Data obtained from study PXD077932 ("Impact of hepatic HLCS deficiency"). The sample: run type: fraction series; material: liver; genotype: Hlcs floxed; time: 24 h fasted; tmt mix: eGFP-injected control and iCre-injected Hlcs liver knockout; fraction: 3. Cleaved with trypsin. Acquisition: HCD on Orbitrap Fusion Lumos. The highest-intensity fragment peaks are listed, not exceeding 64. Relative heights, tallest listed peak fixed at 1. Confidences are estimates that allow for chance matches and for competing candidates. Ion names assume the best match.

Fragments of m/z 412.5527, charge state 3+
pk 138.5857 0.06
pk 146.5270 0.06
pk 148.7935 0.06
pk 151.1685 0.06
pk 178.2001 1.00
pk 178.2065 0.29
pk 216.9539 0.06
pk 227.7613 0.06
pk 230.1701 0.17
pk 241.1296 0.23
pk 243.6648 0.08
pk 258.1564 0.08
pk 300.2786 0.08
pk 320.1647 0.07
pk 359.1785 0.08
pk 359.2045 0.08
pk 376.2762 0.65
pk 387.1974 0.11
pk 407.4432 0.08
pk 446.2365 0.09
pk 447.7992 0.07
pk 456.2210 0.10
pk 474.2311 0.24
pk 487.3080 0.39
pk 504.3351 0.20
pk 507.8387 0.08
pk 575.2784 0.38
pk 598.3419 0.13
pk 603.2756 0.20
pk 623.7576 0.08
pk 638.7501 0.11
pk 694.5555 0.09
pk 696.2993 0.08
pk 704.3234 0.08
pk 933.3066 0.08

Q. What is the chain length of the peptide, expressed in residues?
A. Number of residues: 8.

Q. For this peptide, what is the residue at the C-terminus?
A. Lysine (K).

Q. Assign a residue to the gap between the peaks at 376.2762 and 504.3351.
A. Peak-to-peak difference 128.0589; matches glutamine (Q), residue mass 128.0586.

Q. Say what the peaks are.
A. y1 +K[TMT6plex] 376.28, y2 +Q 504.34, b2 +TR 258.16, b3 +E 387.20, b4 +S 474.23, b5 +E 603.28, y2-NH3 487.31, b2-NH3 241.13, b4-H2O 456.22, a3 359.20, a4 446.24, a5 575.28, whole tag 230.17

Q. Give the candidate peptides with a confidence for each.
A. TRESEEQK[TMT6plex]
Confidence: 0.99
Not ruled out: none found

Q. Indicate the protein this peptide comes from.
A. Glutamate dehydrogenase 1, mitochondrial (Glud1, P26443), residues 91 to 98.

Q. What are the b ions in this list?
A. b2, b3, b4 and b5.